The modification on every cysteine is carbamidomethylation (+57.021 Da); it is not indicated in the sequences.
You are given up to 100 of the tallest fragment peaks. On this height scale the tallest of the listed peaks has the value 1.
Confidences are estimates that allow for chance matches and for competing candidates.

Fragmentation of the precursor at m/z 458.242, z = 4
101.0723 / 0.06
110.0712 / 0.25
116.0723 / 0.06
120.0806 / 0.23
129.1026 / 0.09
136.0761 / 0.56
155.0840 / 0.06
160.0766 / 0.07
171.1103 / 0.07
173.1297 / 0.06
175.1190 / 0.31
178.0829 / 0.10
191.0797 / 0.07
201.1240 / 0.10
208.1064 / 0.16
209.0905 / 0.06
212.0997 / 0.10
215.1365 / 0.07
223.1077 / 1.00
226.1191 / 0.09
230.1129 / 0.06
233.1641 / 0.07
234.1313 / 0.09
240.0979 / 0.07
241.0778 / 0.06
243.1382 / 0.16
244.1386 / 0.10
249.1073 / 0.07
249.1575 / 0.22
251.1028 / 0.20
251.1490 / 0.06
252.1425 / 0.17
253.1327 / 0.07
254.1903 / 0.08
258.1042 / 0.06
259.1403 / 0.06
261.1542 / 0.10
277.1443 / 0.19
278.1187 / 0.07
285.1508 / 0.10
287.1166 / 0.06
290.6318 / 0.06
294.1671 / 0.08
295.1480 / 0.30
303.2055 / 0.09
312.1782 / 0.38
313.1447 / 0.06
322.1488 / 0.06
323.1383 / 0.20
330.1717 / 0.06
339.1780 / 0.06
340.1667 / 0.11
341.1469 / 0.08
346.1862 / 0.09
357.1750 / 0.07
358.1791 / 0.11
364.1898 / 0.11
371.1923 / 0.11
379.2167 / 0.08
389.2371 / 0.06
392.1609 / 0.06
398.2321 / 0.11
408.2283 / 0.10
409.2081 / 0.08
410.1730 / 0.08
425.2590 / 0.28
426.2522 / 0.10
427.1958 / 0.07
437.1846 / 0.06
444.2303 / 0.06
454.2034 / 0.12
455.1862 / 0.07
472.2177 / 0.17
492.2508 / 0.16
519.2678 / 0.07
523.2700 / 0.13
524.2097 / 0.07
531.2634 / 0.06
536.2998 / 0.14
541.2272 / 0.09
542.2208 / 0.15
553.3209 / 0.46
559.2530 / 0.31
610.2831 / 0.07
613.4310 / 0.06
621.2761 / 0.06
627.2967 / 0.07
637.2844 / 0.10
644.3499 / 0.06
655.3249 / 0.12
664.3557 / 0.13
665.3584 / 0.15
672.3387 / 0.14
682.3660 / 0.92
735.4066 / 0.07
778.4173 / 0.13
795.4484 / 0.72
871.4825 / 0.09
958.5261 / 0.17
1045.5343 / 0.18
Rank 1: DNKNSLISYLEQIHR, probability 99%
Modified residues: none
Formula: C79H128N24O26
Precursor neutral mass: 1828.939 Da
Order taken from the database: D1-K3
Fragment ions: 101.07 (imm. Q), 110.07 (imm. H), 136.08 (imm. Y), 173.13 (int SL-CO), 175.12 (y1), 201.12 (int SL), 223.11 (int SY-CO), 251.10 (int SY), 251.15 (int IH), 294.17 (y2-H2O), 295.15 (y2-NH3), 312.18 (y2), 330.17 (a3), 340.17 (b3-H2O), 341.15 (b3-NH3), 358.18 (b3), 364.19 (int ISY), 371.19 (int LEQ), 398.23 (y6++), 408.23 (y3-NH3), 425.26 (y3), 454.20 (b4-H2O), 455.19 (b4-NH3), 472.22 (b4), 523.27 (y8++), 536.30 (y4-NH3), 541.23 (b5-H2O), 542.22 (b5-NH3), 553.32 (y4), 559.25 (b5), 664.36 (y5-H2O), 672.34 (b6), 682.37 (y5), 778.42 (y6-NH3), 795.45 (y6), 958.53 (y7), 1045.53 (y8)

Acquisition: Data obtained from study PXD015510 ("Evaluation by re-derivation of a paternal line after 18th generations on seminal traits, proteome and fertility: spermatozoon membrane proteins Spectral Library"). The sample was sourced from Oryctolagus cuniculus cuniculus. Experimental condition: strain: paternal line R; material: spermatozoa. Protease used: trypsin. Acquisition instrument: TripleTOF 5600.